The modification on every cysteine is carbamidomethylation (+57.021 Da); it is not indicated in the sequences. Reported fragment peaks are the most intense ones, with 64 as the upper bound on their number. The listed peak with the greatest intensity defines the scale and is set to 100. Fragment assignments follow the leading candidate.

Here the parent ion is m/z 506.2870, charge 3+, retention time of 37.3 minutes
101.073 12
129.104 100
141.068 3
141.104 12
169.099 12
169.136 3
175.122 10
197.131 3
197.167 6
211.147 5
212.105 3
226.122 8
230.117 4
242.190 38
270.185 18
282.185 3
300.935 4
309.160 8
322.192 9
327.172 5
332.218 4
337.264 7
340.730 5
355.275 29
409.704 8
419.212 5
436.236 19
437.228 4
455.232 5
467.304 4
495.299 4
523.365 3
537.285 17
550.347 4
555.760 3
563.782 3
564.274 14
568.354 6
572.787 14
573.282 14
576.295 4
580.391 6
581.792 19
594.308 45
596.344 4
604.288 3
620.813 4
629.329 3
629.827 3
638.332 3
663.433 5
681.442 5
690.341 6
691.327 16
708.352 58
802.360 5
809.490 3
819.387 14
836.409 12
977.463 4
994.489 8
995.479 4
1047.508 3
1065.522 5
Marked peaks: 101.073 [imm. Q]; 141.104 [PA-CO internal]; 169.099 [PA internal]; 169.136 [b(3)-H2O(2+)]; 175.122 [y(1)]; 211.147 [IP internal]; 212.105 [TQ-H2O internal]; 226.122 [PAG internal]; 230.117 [TQ internal]; 242.190 [b(2)]; 282.185 [b(6)-NH3(2+)]; 322.192 [y(2)]; 327.172 [PAGT internal]; 332.218 [b(7)-H2O(2+)]; 337.264 [b(3)-H2O]; 355.275 [b(3)]; 409.704 [y(7)-H2O(2+)]; 419.212 [y(3)-NH3]; 436.236 [y(3)]; 455.232 [PAGTQ internal]; 523.365 [b(5)]; 537.285 [y(4)]; 572.787 [y(11)-H2O(2+)]; 573.282 [y(11)-NH3(2+)]; 576.295 [y(5)-H2O]; 580.391 [b(6)]; 581.792 [y(11)(2+)]; 594.308 [y(5)]; 629.329 [y(12)-H2O(2+)]; 629.827 [y(12)-NH3(2+)]; 638.332 [y(12)(2+)]; 663.433 [b(7)-H2O]; 681.442 [b(7)]; 690.341 [y(6)-H2O]; 691.327 [y(6)-NH3]; 708.352 [y(6)]; 819.387 [y(7)-NH3]; 836.409 [y(7)]; 977.463 [y(9)-NH3]; 994.489 [y(9)]; 1047.508 [y(10)-H2O]; 1065.522 [y(10)]
Peptide: LKIPAGTQNGTNFR, near certain
Modified residues: none
Theoretical neutral mass: 1515.8158 Da
Precursor error: +15.4 ppm
Intensity explained: 69%
Backbone bonds with an ion: 12 of 13
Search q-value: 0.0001
From protein: Chaperone protein DnaJ (dnaJ, A0A1D2LEQ7)
Location: 238-251
Organism: Brochothrix thermosphacta

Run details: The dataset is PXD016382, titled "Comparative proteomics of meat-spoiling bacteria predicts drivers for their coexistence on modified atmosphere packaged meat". Sample details: material: bacterial cells; medium: meat simulation medium; time: exponential growth phase. The peptides result from digestion with trypsin. Instrument: Q Exactive HF-X, HCD.